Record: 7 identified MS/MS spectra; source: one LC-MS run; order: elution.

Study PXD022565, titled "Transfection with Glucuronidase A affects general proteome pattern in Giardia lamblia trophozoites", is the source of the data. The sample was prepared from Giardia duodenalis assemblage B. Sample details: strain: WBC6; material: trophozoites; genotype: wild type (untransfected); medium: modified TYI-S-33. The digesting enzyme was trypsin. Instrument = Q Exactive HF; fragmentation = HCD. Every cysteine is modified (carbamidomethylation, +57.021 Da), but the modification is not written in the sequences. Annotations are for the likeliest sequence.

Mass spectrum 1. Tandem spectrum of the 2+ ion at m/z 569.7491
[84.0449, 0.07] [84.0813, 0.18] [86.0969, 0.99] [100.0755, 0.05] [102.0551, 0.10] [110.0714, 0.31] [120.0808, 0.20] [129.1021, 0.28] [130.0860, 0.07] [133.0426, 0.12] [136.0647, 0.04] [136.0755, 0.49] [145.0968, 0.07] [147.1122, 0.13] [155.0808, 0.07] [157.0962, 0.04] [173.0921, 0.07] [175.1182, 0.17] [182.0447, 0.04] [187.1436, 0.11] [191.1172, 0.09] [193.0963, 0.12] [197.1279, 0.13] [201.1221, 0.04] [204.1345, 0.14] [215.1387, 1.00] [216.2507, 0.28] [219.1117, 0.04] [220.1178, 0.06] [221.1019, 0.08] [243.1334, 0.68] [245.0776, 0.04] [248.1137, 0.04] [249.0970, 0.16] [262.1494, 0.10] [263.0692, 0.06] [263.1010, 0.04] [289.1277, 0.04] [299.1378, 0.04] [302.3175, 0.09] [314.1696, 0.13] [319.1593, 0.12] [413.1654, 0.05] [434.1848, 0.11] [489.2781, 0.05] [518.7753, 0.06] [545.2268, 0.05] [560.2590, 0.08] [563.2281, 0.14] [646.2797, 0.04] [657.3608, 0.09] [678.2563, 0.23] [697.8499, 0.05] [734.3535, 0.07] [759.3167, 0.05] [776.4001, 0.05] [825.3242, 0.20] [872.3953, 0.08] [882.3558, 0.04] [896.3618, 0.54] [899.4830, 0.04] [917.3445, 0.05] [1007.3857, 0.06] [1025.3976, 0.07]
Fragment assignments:
215.1387  a2
86.0969  imm L/I
243.1334  b2
896.3618  y8
129.1021  y1-H2O
678.2563  y6
825.3242  y7
120.0808  imm F
84.0813  imm K-NH3
563.2281  y5
204.1345  y2
147.1122  y1
314.1696  b3
319.1593  y3
434.1848  y4
102.0551  imm E
191.1172  internal AF-CO
1025.3976  y9
130.0860  y1-NH3
84.0449  imm E-H2O
1007.3857  y9-H2O
413.1654  y7++
917.3445  b8-H2O
263.1010  internal FD
245.0776  internal DE
219.1117  internal AF
Proposed peptides:
1) LEAFDEDDGK - 99%
PTMs: none; Chemical formula: C48H71N11O21; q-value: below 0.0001

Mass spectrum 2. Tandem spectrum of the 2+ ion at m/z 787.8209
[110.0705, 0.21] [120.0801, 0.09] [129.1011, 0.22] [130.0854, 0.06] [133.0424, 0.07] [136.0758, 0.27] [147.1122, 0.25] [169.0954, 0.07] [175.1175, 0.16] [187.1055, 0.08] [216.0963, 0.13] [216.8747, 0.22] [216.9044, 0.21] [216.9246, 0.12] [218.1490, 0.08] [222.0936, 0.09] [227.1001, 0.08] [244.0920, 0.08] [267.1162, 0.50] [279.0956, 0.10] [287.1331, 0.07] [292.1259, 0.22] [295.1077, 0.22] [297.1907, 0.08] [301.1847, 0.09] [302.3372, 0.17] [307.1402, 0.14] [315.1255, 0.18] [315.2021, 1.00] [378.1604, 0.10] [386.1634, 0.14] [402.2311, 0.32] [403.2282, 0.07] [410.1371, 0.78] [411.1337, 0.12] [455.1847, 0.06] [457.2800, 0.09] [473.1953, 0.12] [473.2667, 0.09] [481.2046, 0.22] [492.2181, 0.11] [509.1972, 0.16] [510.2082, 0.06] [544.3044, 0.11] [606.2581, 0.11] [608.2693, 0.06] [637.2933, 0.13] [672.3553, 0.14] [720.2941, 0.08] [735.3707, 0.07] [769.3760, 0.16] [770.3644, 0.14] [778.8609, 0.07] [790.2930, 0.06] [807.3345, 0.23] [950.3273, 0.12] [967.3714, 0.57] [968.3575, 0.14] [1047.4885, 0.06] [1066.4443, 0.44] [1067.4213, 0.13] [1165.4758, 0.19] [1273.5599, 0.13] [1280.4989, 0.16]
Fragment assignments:
410.1371  b3
967.3714  y8
267.1162  a2
1066.4443  y9
136.0758  imm Y
147.1122  y1
807.3345  y7
129.1011  y1-H2O
481.2046  a4
295.1077  b2
1165.4758  y10
1280.4989  y11
509.1972  b4
307.1402  y2
950.3273  y8-NH3
606.2581  y5
492.2181  y4
378.1604  internal YDV
720.2941  y6
133.0424  imm C(cam)
130.0854  y1-NH3
608.2693  b5
790.2930  y7-NH3
Proposed peptides:
1) MYDVVCSNNGQCK - 99%
PTMs: only the fixed ones; Chemical formula: C62H99N19O23S3; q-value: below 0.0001

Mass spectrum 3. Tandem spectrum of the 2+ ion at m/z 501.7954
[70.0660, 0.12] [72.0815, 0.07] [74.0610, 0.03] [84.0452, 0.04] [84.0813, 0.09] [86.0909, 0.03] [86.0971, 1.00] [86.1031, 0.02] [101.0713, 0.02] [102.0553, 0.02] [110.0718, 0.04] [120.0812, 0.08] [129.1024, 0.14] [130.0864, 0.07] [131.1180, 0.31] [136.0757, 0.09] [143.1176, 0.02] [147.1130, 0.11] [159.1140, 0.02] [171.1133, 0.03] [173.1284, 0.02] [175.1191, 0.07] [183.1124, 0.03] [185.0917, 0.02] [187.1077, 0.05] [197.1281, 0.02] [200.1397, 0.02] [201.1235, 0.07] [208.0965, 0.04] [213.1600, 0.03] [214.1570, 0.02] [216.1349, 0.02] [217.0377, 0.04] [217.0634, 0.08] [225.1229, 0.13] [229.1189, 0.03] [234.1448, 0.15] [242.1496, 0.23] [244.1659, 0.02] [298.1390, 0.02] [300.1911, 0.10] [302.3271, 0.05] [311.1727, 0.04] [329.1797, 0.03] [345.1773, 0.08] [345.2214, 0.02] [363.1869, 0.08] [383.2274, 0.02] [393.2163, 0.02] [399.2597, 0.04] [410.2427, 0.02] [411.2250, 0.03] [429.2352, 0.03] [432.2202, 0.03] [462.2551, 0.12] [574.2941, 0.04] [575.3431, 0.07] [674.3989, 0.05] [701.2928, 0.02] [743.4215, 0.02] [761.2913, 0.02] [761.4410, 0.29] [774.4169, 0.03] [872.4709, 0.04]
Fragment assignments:
86.0971  imm L/I
761.4410  y7
242.1496  b2
234.1448  y2
129.1024  y1-H2O
225.1229  b2-NH3
462.2551  y4
147.1130  y1
300.1911  internal SVI
84.0813  imm K-NH3
345.1773  y3-H2O
363.1869  y3
575.3431  y5
72.0815  imm V
201.1235  internal VE-CO
130.0864  y1-NH3
674.3989  y6
187.1077  internal SV
872.4709  y8-NH3
84.0452  imm E-H2O
311.1727  b3-H2O
399.2597  internal SVIV
213.1600  internal VI
229.1189  internal VE
411.2250  b4-NH3
329.1797  b3
429.2352  internal IVES
102.0553  imm E
216.1349  y2-H2O
101.0713  imm Q
159.1140  internal SV-CO
410.2427  b4-H2O
214.1570  a2
743.4215  y7-H2O
Proposed peptides:
1) LQSVIVESK - 99%
PTMs: none; Chemical formula: C44H79N11O15; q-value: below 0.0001

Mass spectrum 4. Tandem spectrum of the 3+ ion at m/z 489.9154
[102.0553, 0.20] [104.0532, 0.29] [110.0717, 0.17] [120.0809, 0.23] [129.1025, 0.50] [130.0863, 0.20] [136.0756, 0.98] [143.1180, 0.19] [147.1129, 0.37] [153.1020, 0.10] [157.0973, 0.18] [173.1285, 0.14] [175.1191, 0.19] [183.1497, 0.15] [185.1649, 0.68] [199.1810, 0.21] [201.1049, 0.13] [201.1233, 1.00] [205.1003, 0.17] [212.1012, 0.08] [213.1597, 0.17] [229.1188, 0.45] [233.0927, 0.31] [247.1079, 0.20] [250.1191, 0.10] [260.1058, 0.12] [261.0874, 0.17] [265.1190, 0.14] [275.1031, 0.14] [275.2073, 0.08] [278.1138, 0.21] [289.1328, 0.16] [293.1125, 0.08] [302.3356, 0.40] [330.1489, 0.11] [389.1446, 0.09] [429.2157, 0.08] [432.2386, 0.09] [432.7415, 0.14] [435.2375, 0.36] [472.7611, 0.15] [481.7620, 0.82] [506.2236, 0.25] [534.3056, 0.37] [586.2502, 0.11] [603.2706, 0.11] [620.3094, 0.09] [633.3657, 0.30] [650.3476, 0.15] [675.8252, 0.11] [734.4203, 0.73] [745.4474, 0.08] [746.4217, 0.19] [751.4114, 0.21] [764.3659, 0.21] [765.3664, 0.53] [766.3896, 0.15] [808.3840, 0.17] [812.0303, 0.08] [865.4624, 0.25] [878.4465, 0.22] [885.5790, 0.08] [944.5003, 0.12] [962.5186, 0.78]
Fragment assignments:
201.1233  a2
136.0756  imm Y
481.7620  y8++
962.5186  y8
734.4203  y6
129.1025  y1-H2O
229.1188  b2
534.3056  y4
147.1129  y1
435.2375  y3
233.0927  internal MT
633.3657  y5
104.0532  imm M
865.4624  y7
506.2236  b4
278.1138  internal YN
130.0863  y1-NH3
102.0553  imm E
205.1003  internal MT-CO
289.1328  internal CK
472.7611  y8-H2O++
275.1031  internal EY-H2O
265.1190  internal EY-CO
260.1058  internal VC
944.5003  y8-H2O
330.1489  internal PMT
675.8252  y11-H2O++
603.2706  b5
586.2502  b5-NH3
250.1191  internal YN-CO
620.3094  y10++
293.1125  internal EY
212.1012  internal NP
429.2157  internal PMTV
275.2073  y2
Proposed peptides:
1) VEYNPMTVVCKK - 99%
PTMs: only the fixed ones; Chemical formula: C64H106N16O19S2; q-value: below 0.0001

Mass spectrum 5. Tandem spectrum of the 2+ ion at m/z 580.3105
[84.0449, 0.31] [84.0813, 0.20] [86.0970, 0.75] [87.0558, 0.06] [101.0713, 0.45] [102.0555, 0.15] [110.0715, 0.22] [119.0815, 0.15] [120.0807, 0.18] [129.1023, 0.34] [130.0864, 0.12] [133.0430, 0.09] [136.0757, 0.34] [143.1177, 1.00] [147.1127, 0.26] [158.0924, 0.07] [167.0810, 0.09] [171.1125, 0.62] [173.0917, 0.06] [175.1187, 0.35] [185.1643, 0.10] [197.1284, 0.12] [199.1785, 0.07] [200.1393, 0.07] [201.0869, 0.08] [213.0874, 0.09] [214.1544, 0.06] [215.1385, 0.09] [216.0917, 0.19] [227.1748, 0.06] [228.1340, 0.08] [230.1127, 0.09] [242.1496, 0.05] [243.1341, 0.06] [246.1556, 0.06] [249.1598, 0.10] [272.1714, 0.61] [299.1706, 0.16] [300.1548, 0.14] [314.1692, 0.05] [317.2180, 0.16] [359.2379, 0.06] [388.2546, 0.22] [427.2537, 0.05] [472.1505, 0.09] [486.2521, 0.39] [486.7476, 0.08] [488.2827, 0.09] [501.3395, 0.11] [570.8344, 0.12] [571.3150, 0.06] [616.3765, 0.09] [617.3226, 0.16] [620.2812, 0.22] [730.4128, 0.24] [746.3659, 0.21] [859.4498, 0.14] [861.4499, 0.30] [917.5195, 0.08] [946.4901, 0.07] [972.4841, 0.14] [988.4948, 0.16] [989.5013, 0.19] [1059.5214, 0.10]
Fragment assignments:
143.1177  a2
86.0970  imm L/I
171.1125  b2
101.0713  imm Q
486.2521  y9-H2O++
129.1023  y1-H2O
84.0449  imm Q-NH3
861.4499  y8
147.1127  y1
730.4128  y7
388.2546  y4
84.0813  imm K-NH3
989.5013  y9
299.1706  b3
317.2180  y3
972.4841  y9-NH3
130.0864  y1-NH3
501.3395  y5
228.1340  internal VQ
486.7476  y9-NH3++
200.1393  internal VQ-CO
87.0558  imm N
242.1496  internal IAG
Proposed peptides:
1) AVQMNDIAGIK - 99%
PTMs: none; Chemical formula: C49H86N14O16S; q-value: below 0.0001
Further peaks fit a co-eluting peptide: VAELEEELAR, 2+, precursor 579.80. Ions: y1 175.1187, y2 246.1556, b3 300.1548, y3 359.2379, y4 488.2827, y5 617.3226, y6 746.3659, y7 859.4498, y8 988.4948

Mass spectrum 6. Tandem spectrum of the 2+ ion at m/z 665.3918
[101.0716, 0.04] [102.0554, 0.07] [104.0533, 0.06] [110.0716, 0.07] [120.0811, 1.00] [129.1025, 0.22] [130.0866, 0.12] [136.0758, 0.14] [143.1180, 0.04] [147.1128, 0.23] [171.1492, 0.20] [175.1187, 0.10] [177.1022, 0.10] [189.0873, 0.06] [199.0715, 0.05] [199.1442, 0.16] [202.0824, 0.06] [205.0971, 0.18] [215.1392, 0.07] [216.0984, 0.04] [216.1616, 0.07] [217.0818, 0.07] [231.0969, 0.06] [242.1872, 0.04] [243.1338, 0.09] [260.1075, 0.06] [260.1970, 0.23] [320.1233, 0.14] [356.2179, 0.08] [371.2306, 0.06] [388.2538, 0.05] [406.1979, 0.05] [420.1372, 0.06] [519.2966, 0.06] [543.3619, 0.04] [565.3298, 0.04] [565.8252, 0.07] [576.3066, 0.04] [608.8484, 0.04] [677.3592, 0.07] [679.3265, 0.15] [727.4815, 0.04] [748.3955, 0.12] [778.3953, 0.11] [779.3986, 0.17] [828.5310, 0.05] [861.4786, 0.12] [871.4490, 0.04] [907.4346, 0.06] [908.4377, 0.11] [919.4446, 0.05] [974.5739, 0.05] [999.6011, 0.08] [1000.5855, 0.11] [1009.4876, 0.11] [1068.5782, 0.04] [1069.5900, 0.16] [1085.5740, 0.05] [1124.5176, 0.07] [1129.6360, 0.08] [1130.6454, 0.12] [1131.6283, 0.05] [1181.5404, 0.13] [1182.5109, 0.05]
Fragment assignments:
861.4786  y8
748.3955  y7
175.1187  y1
243.1338  b2
356.2179  b3
102.0554  a1
215.1392  a2
677.3592  y6
576.3066  y5
Proposed peptides:
1) EILLLATGESKR - 85%
2) another sequence or form - 15%
PTMs: none; Chemical formula: C58H104N16O19; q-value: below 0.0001

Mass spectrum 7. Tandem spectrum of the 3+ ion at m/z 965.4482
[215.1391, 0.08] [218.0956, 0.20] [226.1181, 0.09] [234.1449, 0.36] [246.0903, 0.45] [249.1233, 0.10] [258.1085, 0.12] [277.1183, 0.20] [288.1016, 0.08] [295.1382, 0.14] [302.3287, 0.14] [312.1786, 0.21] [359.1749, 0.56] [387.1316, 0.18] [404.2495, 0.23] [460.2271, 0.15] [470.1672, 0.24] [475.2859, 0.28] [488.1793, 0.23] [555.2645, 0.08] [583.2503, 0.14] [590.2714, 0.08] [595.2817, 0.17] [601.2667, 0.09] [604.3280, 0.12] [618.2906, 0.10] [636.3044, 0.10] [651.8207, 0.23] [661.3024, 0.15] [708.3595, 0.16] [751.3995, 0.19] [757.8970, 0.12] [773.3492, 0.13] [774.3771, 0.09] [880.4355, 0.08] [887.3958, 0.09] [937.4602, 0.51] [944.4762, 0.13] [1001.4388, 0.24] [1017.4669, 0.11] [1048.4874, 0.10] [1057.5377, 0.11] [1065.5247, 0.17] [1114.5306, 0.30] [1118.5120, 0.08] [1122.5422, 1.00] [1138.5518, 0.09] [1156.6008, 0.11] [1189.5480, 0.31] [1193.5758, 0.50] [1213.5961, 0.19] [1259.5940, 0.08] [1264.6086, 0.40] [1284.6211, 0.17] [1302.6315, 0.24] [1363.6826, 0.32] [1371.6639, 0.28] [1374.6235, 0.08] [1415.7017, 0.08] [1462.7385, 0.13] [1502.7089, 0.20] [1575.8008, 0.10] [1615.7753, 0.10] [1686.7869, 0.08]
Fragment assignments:
937.4602  y16++
312.1786  y2
277.1183  b2
1502.7089  b14-H2O
661.3024  y5
1017.4669  y8
249.1233  a2
774.3771  y6
1374.6235  y11
1259.5940  y10
1686.7869  y14-NH3
590.2714  y4
Proposed peptides:
1) FESALCEALGIESLDELDQIAYDHR - 90%
PTMs: only the fixed ones; Chemical formula: C125H192N32O45S; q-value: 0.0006